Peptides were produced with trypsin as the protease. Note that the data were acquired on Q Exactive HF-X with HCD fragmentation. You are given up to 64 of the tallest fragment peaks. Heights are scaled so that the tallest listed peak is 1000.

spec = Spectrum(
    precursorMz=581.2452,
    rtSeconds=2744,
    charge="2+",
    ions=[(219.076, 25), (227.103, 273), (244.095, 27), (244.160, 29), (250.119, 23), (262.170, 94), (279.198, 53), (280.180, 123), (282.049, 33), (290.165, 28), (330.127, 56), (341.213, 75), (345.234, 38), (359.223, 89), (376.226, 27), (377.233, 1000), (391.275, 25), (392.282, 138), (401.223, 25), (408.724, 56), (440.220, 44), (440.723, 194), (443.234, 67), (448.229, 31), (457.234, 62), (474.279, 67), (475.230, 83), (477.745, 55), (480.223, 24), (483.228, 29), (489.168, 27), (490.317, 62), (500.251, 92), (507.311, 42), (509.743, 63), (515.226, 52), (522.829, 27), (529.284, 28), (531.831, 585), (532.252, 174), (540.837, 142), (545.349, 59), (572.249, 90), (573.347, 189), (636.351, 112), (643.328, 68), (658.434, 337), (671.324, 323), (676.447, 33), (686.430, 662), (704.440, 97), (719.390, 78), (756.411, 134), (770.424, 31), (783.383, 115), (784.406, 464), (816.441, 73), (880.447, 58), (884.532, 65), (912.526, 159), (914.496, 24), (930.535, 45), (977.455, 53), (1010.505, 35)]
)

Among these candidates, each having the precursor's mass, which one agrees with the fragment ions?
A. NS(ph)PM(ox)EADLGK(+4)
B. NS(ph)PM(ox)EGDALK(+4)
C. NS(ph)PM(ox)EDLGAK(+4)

C.

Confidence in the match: 99%
Fragment matches:
y3-NH3 262.170
y3 279.198
b2 282.049
y4 392.282
y8-CH4SO^2 408.724
y8^2 440.723
y9-H3PO4^2 475.230
y5 507.311
y9-H2O^2 515.226
precursor-H3PO4^2 532.252
precursor-H2O^2 572.249
y6 636.351
y7-CH4SO 719.390
y7 783.383
y8-CH4SO 816.441
y8 880.447